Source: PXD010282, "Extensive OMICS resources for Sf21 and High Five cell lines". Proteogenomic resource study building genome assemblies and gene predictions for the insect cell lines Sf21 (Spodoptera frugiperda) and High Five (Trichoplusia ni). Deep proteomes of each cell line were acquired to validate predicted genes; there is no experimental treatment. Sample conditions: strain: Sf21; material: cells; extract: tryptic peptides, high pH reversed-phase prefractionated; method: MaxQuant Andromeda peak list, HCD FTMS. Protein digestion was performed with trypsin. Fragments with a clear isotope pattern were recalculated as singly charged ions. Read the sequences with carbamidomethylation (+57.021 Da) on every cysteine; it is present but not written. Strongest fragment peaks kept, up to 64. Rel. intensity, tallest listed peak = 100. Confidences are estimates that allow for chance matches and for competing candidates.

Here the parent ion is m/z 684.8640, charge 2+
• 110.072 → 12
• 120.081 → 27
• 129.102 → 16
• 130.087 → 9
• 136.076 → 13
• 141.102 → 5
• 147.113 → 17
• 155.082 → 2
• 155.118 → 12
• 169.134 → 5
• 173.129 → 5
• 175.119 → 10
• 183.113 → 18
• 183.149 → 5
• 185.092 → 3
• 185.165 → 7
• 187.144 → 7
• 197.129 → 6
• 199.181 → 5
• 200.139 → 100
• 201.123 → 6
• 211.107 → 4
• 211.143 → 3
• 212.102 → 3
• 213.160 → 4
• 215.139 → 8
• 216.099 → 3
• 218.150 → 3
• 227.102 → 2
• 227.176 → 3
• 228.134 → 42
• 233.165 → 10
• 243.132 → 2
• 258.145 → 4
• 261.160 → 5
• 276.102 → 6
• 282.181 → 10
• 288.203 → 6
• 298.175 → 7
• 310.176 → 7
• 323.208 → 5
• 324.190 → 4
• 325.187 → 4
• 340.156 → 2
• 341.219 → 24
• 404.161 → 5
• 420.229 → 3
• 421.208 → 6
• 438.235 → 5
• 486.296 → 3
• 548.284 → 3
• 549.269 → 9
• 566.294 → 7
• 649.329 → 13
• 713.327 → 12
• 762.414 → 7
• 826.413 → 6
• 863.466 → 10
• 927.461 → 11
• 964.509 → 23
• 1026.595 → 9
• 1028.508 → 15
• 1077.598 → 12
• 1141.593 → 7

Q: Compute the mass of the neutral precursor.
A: Mass (neutral) 1367.713 Da, computed as (m/z − 1.00728) × 2.

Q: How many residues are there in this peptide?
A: Residue count: 11.

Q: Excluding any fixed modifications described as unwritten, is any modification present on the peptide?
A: Yes, this peptide has oxidation on M7.

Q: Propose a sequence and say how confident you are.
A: {"NLLTTIM[+15.9949]QQYK": "99%"}

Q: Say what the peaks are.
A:
* 147.113 = y1 +K
* 310.176 = y2 +Y
* 438.235 = y3 +Q
* 566.294 = y4 +Q
* 713.327 = y5 +M[+15.9949]
* 826.413 = y6 +I
* 927.461 = y7 +T
* 1028.508 = y8 +T
* 1141.593 = y9 +L
* 228.134 = b2 +NL
* 341.219 = b3 +L
* 129.102 = y1-H2O
* 130.087 = y1-NH3
* 421.208 = y3-NH3
* 548.284 = y4-H2O
* 549.269 = y4-NH3
* 649.329 = y5-CH4SO
* 762.414 = y6-CH4SO
* 863.466 = y7-CH4SO
* 964.509 = y8-CH4SO
* 1077.598 = y9-CH4SO
* 211.107 = b2-NH3
* 323.208 = b3-H2O
* 324.190 = b3-NH3
* 200.139 = a2
* 187.144 = LT-CO internal
* 197.129 = LT-H2O internal
* 199.181 = LL-CO internal
* 215.139 = LT internal
* 227.176 = LL internal
* 276.102 = M[+15.9949]Q internal
* 404.161 = M[+15.9949]QQ internal
* 136.076 = imm Y